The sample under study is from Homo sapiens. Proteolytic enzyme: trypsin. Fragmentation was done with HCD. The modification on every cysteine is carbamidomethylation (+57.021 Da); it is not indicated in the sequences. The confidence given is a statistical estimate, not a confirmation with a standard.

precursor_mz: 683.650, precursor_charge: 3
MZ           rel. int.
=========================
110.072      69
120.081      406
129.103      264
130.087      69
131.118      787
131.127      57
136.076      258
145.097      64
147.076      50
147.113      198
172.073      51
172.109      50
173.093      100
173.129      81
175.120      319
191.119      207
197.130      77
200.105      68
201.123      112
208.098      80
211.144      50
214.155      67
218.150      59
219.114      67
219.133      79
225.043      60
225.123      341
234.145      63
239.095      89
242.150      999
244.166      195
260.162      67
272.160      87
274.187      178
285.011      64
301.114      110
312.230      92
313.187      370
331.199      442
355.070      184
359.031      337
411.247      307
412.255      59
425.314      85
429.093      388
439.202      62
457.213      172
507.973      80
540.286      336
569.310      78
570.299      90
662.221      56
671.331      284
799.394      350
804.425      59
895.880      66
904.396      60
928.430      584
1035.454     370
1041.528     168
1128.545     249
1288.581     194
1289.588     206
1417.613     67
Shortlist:
1) LQAFGNECSIEQMEHVR as its M+1 isotope | 80%
2) LQAFGN(deam)ECSIEQMEHVR | 5%
The 1 Da shift has two readings: isotope or deamidation.
Measured neutral mass: 2047.928 Da (M+1 peak)
Assignments (first sequence): 110.072 imm H, 120.081 imm F, 172.073 internal GN, 172.109 internal QA-CO, 173.129 internal SI-CO, 175.120 y1, 191.119 internal AF-CO, 200.105 internal QA, 201.123 internal SI, 214.155 a2, 219.114 internal AF, 225.123 b2-NH3, 242.150 b2, 274.187 y2, 301.114 internal GNE, 313.187 b3, 411.247 y3, 540.286 y4, 671.331 y5, 799.394 y6, 928.430 y7, 1041.528 y8, 1128.545 y9, 1288.581 y10, 1289.588 y10 13C, 1417.613 y11